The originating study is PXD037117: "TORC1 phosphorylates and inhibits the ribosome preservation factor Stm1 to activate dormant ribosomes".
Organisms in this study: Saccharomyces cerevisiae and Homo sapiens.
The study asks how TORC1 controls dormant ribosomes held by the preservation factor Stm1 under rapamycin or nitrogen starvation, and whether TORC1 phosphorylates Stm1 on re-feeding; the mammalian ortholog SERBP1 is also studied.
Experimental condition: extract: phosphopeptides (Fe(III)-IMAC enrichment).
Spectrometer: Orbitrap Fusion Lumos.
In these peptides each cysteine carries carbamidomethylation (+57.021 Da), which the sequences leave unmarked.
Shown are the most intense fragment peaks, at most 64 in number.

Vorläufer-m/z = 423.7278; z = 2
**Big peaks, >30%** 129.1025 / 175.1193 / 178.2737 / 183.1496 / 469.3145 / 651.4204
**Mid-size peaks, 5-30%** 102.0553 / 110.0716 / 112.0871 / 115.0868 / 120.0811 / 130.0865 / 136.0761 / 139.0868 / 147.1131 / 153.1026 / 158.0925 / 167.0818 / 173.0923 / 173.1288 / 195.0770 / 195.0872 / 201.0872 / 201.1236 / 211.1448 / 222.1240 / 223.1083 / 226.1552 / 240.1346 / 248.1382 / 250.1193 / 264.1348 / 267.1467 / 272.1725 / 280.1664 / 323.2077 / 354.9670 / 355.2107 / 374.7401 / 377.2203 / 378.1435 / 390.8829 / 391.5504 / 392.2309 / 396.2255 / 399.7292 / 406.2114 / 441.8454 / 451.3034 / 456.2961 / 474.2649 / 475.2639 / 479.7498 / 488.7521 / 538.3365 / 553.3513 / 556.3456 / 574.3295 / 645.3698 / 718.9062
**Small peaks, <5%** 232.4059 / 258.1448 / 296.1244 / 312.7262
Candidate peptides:
- PLS[+79.9663]PPKK	0.99
Mods: phosphorylation on S3
Molecular formula: C36H64N9O12P
Calculated monoisotopic mass: 845.4412 Da
Precursor error: -0.2 ppm
Intensity explained: 34%
Observed mass: 845.441 Da
Order not shown by the fragments: P1-L2, P4-K6
Peak labels: 129.10 y_1-H2O+; 130.09 y_1-NH3+; 147.11 y_1+; 183.15 a_2+; 211.14 b_2+; 280.17 b_3-H3PO4+; 323.21 int PPK; 374.74 p-H3PO4++; 377.22 b_4-H3PO4+; 378.14 b_3+; 451.30 y_4-H2O+; 469.31 y_4+; 474.26 b_5-H3PO4+; 538.34 y_5-H3PO4+; 651.42 y_6-H3PO4+